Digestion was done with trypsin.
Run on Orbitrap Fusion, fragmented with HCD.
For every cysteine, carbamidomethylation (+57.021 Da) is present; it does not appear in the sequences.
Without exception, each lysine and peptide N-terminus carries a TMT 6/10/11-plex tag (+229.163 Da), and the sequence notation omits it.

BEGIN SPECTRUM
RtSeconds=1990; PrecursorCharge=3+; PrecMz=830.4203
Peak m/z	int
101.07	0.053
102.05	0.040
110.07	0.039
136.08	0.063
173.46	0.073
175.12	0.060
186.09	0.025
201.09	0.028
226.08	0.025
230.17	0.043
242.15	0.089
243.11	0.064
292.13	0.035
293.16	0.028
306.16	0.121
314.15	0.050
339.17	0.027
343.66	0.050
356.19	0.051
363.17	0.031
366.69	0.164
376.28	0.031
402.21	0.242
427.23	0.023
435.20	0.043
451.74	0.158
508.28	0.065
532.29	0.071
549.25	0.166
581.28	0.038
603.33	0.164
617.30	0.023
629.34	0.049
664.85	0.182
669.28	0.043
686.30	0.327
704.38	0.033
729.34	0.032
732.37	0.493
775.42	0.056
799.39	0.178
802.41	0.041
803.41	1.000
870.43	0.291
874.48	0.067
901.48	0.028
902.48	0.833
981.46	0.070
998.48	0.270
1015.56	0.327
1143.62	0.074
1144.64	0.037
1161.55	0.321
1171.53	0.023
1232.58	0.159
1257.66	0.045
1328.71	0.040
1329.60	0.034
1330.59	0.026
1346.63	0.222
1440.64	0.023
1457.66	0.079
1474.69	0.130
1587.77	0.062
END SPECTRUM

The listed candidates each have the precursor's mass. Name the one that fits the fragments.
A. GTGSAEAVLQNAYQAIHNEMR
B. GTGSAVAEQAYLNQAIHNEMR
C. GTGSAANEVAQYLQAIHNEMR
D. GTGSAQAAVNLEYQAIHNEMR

Selected: A, GTGSAEAVLQNAYQAIHNEMR.

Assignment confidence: very high, 99%
Peak labels: 803.41 = b7, 902.48 = b8, 732.37 = b6, 1015.56 = b9, 686.30 = y5, 1161.55 = y9, 870.43 = y7, 998.48 = y8, 1346.63 = y11, 799.39 = y6, 549.25 = y4, 603.33 = b5, 1232.58 = y10, 1474.69 = y12, 306.16 = y2, 242.15 = internal LQ, 1457.66 = y12-NH3, 1143.62 = b10, 532.29 = b4, 981.46 = y8-NH3, 874.48 = a8, 243.11 = internal QN, 136.08 = immonium Y, 1587.77 = y13, 175.12 = y1, 775.42 = a7, 101.07 = immonium Q, 356.19 = internal LQN, 314.15 = internal QNA, 343.66 = y5++, 1257.66 = b11, 669.28 = y5-NH3, 435.20 = y3, 230.17 = tag ion, 1328.71 = b12, 102.05 = immonium E, 110.07 = immonium H, 581.28 = y9++, 292.13 = internal YQ, 1329.60 = y11-NH3, 704.38 = a6, 729.34 = y12-NH3++, 363.17 = internal AYQ, 201.09 = internal AE, 186.09 = internal NA, 427.23 = internal LQNA